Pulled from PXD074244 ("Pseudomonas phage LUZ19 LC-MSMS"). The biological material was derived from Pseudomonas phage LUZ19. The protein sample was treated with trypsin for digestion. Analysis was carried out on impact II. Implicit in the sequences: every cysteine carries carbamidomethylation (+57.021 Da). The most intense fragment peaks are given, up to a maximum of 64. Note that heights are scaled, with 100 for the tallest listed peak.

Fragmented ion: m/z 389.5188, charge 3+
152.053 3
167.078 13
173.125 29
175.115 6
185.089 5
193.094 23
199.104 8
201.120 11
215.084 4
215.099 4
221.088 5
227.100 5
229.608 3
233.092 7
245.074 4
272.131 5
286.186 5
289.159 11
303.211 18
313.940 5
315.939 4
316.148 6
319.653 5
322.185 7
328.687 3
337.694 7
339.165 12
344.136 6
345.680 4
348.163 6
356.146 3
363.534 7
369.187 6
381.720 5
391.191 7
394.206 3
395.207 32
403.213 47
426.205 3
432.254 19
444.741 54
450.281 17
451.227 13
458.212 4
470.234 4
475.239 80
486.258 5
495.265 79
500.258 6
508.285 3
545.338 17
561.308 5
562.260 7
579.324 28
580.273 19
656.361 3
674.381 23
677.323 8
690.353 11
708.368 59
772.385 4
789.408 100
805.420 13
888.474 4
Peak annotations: 286.19 [y_2-17]; 303.21 [y_2]; 345.68 [y_5-18^2]; 356.15 [internal PEE]; 394.21 [y_6-18^2]; 403.21 [y_6^2]; 450.28 [y_3]; 561.31 [y_4-18]; 562.26 [internal EEFR]; 579.32 [y_4]; 690.35 [y_5-18]; 708.37 [y_5]; 805.42 [y_6]
First choice: EMTPEEFRK
How sure: 99%
Runners-up: none close
Chemical formula: C50H79N13O17S | Calculated mass: 1165.5438 Da | Share of listed intensity explained: 24% | Cleavages seen: 5 of 8 | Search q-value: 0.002 | Source protein: Internal virion protein (gp36, A9J7C3) | Organism: Pseudomonas phage | Neutral mass: 1165.535 Da